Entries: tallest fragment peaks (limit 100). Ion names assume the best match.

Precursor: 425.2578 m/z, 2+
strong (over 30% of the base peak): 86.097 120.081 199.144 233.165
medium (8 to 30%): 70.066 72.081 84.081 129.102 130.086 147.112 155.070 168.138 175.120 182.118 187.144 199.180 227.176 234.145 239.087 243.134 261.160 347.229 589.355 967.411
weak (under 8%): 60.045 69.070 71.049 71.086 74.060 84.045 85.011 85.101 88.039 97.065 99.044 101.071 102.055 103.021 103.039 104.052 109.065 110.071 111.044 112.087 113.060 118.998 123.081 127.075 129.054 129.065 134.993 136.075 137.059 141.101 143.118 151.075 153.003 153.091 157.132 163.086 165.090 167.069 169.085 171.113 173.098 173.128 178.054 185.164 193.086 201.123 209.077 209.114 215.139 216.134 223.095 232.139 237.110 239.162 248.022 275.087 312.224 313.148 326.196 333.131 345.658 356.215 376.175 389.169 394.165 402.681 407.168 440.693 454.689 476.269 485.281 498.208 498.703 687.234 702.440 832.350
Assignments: y1 (147.112), y2 (234.145), y3 (347.229), y4 (476.269), y5 (589.355), y6 (702.440), b2 (261.160), y1-H2O (129.102), y1-NH3 (130.086), y2-H2O (216.134), b4-H2O (485.281), a2 (233.165), internal IS-CO (173.128), internal LL-CO (199.180), internal IS (201.123), internal LE-CO (215.139), internal LL (227.176), internal LE (243.134), internal LLE (356.215), S immonium (60.045), E-H2O immonium (84.045), K-NH3 immonium (84.081), L/I immonium (86.097), E immonium (102.055), F immonium (120.081)
ID: FLLEISK (confidence 99%)
Precursor error: +0.3 ppm; Bond coverage: 6 of 6; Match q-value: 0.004; Organism: Saccharomyces cerevisiae; Order not fixed by the main ion series: none

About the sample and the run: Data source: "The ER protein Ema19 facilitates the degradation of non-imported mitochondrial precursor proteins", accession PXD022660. The study's record names Chlamydomonas reinhardtii and Saccharomyces cerevisiae. Recorded for this sample: material: cell lysate; medium: full medium with 2% glucose; extract: GFP-Trap co-immunoprecipitation, on-bead tryptic digest. enzyme=trypsin. The spectra were recorded on Q Exactive HF. Processing: isotope clusters collapsed and converted to charge 1; other peaks left as measured.